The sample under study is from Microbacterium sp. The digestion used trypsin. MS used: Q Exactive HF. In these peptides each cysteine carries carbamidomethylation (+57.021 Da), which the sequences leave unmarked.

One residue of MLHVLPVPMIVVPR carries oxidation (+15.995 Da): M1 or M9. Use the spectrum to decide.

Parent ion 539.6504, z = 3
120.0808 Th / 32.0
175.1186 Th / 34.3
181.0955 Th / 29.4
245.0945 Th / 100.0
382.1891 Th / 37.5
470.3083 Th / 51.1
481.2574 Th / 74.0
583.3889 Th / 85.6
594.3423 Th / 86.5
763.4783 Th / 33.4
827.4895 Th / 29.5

Result: site M9, MLHVLPVPM[Oxidation]IVVPR. M9 accounts for b(3)+ at 382.1891, b(4)+ at 481.2574 and b(5)+ at 594.3423, which M1 cannot do.

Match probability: 0.99
Identified fragments:
- 175.1186: y(1)+
- 245.0945: internal-PM[Oxidation]
- 382.1891: b(3)+
- 470.3083: y(4)+
- 481.2574: b(4)+
- 583.3889: y(5)+
- 594.3423: b(5)+
- 763.4783: y(7)-CH4SO+